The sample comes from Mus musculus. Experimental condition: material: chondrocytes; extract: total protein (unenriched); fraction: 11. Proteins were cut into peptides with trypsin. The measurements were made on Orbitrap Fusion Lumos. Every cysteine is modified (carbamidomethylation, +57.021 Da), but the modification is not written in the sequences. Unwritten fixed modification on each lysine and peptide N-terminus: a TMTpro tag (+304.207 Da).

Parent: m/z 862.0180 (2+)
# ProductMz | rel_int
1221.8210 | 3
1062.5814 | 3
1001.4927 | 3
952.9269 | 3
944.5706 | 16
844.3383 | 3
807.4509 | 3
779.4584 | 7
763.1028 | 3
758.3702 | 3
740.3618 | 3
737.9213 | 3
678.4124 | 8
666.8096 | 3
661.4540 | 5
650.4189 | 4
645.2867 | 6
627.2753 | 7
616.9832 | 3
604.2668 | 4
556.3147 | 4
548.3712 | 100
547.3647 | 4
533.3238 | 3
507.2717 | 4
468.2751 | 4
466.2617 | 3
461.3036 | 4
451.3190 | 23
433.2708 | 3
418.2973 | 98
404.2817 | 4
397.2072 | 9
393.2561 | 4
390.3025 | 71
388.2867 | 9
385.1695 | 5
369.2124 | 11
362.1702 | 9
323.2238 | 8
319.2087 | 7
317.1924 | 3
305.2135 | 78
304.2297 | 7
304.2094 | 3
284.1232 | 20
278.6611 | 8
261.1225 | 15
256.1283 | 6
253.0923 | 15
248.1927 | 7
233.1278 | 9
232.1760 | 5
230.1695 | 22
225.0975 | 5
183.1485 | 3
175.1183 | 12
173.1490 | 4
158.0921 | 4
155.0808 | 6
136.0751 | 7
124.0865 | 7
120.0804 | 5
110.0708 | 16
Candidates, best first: {"IPYTPGEIPK": "98%"}
Theoretical neutral mass: 1722.0213 Da | Precursor error: +0.1 ppm | Intensity explained: 68% | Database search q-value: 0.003 | Protein: UDP-glucose 6-dehydrogenase (Ugdh, O70475) | Position in protein: 471-480 | Taxon: Mus musculus | Neutral mass: 1722.021 Da
Fragment annotation: [(451.32, "y1"), (548.37, "y2"), (661.45, "y3"), (944.57, "y6"), (418.30, "b1"), (678.41, "b3"), (779.46, "b4"), (1062.58, "b7"), (390.30, "a1"), (650.42, "a3"), (155.08, "internal PG"), (233.13, "internal PY-CO"), (256.13, "internal TPG"), (261.12, "internal PY"), (284.12, "internal PGE"), (362.17, "internal PYT"), (385.17, "internal TPGE"), (397.21, "internal PGEI"), (645.29, "internal PYTPGE"), (136.08, "Imm-Y"), (305.21, "cleaved tag")]